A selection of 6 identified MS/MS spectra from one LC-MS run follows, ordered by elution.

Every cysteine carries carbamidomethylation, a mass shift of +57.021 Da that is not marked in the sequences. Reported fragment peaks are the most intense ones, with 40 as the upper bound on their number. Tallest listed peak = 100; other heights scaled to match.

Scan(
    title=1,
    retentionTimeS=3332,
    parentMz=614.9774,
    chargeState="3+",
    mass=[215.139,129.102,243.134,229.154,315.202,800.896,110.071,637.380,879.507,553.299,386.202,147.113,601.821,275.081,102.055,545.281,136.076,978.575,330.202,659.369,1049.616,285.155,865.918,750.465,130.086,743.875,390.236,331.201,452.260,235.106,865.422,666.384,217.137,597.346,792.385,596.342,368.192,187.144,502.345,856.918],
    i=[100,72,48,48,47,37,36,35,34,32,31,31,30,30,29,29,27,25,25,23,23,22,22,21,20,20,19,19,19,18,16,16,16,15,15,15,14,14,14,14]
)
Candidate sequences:
#1 LENCNYAVELGKHPAK - 0.99
Mods: only the fixed ones | Chemical formula: C80H127N23O25S | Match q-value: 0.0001
Labelled peaks: imm. E 102.055; imm. H 110.071; y1-H2O 129.102; y1-NH3 130.086; imm. Y 136.076; y1 147.113; a2 215.139; YA internal 235.106; b2 243.134; NC internal 275.081; y3 315.202; y4 452.260; y6 637.380; y13²⁺ 743.875; y7 750.465; y14-NH3²⁺ 792.385; y14²⁺ 800.896; y15-NH3²⁺ 856.918; y15²⁺ 865.422; y15²⁺ iso1 865.918; y8 879.507; y9 978.575; y10 1049.616

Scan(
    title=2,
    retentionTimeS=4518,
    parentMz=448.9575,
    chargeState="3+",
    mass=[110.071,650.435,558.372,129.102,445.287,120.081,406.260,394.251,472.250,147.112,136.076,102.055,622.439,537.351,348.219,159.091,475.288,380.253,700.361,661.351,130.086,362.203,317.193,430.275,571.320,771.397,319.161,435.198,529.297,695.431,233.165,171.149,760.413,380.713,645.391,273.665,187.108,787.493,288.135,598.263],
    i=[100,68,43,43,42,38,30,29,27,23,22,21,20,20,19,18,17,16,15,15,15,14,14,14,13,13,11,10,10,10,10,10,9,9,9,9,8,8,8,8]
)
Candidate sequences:
#1 VRLPALHIAARK - 0.90
Mods: none | Chemical formula: C61H109N21O13 | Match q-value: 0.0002
Labelled peaks: imm. H 110.071; b2-NH3²⁺ 120.081; y1-H2O 129.102; y1-NH3 130.086; y1 147.112; y6²⁺ 348.219; b7²⁺ 394.251; y4 445.287; b5 537.351; y5 558.372; a6 622.439; b6 650.435; y6 695.431; b7 787.493

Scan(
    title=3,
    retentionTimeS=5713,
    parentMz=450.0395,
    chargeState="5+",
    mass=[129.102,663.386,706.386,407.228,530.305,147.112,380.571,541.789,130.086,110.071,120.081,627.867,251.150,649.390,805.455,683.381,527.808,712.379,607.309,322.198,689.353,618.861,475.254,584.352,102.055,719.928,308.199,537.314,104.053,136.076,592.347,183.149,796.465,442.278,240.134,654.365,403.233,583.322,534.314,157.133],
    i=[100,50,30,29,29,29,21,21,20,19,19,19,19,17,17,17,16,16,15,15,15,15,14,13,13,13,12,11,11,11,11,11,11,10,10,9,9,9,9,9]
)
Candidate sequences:
#1 LHSEVEKPLMNFRENFKK - 0.90
Mods: none | Chemical formula: C101H160N28O28S | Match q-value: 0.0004
Labelled peaks: imm. E 102.055; imm. M 104.053; imm. H 110.071; imm. F 120.081; y1-H2O 129.102; y1-NH3 130.086; y1 147.112; b2 251.150; y11³⁺ 475.254; y8²⁺ 541.789; y9²⁺ 607.309; y11²⁺ 712.379

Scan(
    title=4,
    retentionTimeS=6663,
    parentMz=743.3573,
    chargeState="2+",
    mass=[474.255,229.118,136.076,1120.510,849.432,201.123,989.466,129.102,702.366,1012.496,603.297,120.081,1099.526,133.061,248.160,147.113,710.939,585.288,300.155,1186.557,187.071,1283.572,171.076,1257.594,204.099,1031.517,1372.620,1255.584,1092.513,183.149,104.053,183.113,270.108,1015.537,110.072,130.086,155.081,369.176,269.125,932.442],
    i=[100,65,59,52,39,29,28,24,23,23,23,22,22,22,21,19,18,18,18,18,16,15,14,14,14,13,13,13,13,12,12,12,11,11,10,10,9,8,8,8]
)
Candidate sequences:
#1 IDASSYFVEPETK - 0.99
Mods: none | Chemical formula: C67H100N14O24 | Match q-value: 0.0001
Labelled peaks: imm. F 120.081; y1-H2O 129.102; y1-NH3 130.086; imm. Y 136.076; y1 147.113; DA internal 187.071; a2 201.123; b2 229.118; y2 248.160; b3 300.155; b4-H2O 369.176; y4 474.255; y5-H2O 585.288; y5 603.297; y6 702.366; y7 849.432; y8 1012.496; y9 1099.526; y10 1186.557; y11 1257.594; y12 1372.620

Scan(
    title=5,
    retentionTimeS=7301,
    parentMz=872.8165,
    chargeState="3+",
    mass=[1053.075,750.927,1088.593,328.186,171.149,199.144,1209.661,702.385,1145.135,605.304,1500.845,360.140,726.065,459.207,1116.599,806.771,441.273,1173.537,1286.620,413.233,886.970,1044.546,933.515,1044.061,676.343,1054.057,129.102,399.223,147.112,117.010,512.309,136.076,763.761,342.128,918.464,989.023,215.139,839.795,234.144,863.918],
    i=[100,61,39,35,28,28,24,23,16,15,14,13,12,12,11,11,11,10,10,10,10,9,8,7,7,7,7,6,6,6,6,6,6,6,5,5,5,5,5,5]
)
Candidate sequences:
#1 VVEIAPAAHLDPQLRTRLTSDSVK - 0.90
Mods: none | Chemical formula: C114H194N34O36 | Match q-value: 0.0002
Labelled peaks: y1-H2O 129.102; y1 147.112; a2 171.149; b2 199.144; LT internal 215.139; b3 328.186; b4 441.273; b5 512.309; PAAHLD internal 605.304; y13²⁺ 750.927; y21³⁺ 763.761; y22³⁺ 806.771; y23³⁺ 839.795; y16²⁺ 933.515; y19-H2O²⁺ 1044.061; y19²⁺ 1053.075; y20²⁺ 1088.593; b11 1116.599; y21²⁺ 1145.135; y22²⁺ 1209.661; y13 1500.845

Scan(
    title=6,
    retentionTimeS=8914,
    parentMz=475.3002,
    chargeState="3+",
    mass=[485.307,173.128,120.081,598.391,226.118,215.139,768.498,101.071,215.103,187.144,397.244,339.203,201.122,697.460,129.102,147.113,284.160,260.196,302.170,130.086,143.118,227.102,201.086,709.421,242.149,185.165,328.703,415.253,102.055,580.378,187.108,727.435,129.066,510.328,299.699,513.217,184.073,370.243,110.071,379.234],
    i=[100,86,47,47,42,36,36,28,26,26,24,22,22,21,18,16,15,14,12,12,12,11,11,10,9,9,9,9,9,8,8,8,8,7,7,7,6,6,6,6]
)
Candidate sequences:
#1 SLTLLQAVLPQIK - 0.99
Mods: none | Chemical formula: C66H118N16O18 | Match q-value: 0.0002
Labelled peaks: imm. Q 101.071; y1-H2O 129.102; y1-NH3 130.086; y1 147.113; a2 173.128; LT-CO internal 187.144; b2 201.122; LT internal 215.139; PQ internal 226.118; LQ internal 242.149; y2 260.196; b3-H2O 284.160; y5²⁺ 299.699; b3 302.170; LPQ internal 339.203; y3-H2O 370.243; b4-H2O 397.244; b4 415.253; y4 485.307; b5-H2O 510.328; y5 598.391; y6 697.460; b7-H2O 709.421; b7 727.435; y7 768.498

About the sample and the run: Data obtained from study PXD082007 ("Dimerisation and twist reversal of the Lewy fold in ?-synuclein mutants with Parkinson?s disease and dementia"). The sample is from Homo sapiens. Sarkosyl-insoluble pellets dissolved in hexafluoroisopropanol, dried, reduced/alkylated in urea, digested with Lys-C then trypsin, desalted on C18/Poros R3 stage tips; label-free LC-MS/MS on Q Exactive Plus Orbitrap. The sample: material: brain; extract: sarkosyl-insoluble fraction; method: label-free LC-MS/MS, Q Exactive Plus. The proteins were cleaved with trypsin. Acquired with HCD fragmentation.